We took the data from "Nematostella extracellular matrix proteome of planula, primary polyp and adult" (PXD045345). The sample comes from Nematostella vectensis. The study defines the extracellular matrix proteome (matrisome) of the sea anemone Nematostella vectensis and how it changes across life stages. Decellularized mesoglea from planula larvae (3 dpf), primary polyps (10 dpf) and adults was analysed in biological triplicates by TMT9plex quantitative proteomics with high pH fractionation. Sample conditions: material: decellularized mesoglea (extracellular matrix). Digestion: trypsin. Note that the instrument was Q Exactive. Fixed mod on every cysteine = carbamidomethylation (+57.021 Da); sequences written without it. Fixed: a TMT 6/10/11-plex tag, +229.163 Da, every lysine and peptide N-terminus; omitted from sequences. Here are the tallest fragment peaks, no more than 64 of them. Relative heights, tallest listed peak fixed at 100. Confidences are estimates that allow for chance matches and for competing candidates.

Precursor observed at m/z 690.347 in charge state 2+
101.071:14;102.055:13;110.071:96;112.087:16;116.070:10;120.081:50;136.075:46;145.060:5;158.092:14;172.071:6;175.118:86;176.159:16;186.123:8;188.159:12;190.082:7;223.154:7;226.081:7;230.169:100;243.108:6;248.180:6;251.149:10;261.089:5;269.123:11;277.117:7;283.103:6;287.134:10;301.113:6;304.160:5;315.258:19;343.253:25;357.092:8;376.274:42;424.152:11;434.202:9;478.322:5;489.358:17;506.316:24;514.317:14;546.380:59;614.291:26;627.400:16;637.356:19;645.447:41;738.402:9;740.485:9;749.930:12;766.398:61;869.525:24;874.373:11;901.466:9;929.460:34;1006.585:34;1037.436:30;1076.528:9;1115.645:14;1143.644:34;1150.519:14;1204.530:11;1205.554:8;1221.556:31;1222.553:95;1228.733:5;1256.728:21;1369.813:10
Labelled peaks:
mz,ion
175.118,y1
304.160,y2
614.291,y4
874.373,y6
1037.436,y7
343.253,b1
506.316,b2
637.356,b3
766.398,b4
929.460,b5
1076.528,b6
158.092,y1-NH3
287.134,y2-NH3
434.202,y3-NH3
315.258,a1
478.322,a2
738.402,a4
901.466,a5
424.152,int YME
102.055,Imm-E
112.087,Imm-R-NH3
120.081,Imm-F
136.075,Imm-Y
230.169,cleaved tag
Best match: LYMEYFER
Match confidence: almost certain, 99%
Mods: only the fixed ones
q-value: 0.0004
Protein: ZP domain-containing protein (NEMVEDRAFT_v1g212811, A7SIJ8)
Residues: 592-599
Residues whose order the peaks leave open: none